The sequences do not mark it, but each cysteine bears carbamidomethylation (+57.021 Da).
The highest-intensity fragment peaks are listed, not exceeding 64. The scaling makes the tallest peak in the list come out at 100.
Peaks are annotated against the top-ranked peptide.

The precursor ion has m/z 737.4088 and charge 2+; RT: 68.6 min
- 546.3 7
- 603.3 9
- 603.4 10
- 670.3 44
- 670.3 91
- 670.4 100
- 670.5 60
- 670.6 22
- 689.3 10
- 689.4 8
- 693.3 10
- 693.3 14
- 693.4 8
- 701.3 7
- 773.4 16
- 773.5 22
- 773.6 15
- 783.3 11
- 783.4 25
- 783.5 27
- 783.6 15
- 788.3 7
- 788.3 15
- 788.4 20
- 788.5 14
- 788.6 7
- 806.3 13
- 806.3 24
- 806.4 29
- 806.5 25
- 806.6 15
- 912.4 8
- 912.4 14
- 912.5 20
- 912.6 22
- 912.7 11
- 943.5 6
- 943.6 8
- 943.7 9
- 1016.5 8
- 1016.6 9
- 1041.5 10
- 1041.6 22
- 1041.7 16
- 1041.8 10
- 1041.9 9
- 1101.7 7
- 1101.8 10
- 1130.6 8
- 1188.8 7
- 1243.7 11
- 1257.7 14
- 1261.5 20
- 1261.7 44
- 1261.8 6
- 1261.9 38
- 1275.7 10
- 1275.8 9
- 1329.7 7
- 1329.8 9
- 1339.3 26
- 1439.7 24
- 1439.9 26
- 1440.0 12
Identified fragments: 603.4: y6; 773.5: y8; 943.7: y10; 1101.8: y12; 1261.7: y13; 701.3: b7; 1243.7: y13-H2O
Ranked matches:
1) VICGTGIGISIAANK	tentative

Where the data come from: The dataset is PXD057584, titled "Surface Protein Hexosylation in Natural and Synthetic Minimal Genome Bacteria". Species listed for the study: Mycoplasmoides genitalium G37 and Mycoplasma mycoides subsp. capri str. GM12. Sample conditions: strain: JCVI-Syn3A; material: membrane-enriched cell fraction; genotype: synthetic minimal genome; medium: SP4 medium with 3 mg/mL maltose; time: stationary phase; extract: trypsin/Lys-C digest, C18 cleanup. Digestion enzyme: trypsin. The peptides were measured on LTQ Orbitrap Velos Pro. Fragment m/z values are accurate only to about 0.5.